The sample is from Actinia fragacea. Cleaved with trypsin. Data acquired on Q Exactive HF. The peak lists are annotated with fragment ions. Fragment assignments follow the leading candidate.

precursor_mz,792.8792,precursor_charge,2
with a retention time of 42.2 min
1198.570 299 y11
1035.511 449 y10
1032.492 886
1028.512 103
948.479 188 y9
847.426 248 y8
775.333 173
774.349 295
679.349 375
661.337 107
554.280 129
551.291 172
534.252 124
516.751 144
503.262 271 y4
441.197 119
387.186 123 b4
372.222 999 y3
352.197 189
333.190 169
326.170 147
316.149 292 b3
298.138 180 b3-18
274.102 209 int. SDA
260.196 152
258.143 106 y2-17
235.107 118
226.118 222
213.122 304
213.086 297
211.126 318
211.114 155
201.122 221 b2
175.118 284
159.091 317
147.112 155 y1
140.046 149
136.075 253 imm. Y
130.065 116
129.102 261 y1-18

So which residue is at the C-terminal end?
Lysine, written K.

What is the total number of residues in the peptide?
It has 15 residues.

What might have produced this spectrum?
LSDAYSTGSSLMPQK
Estimated confidence: high, 99%

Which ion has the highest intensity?
You are looking at y3 at m/z 372.222, which corresponds to the last 3 residues (PQK), charge 1+.

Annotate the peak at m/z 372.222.
m/z 372.222 corresponds to y3, i.e. the last 3 residues (PQK), charge 1+.

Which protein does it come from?
Argininosuccinate lyase-like (LOC116299954, A0A6P8IDS4, Actinia tenebrosa), residues 274 to 288.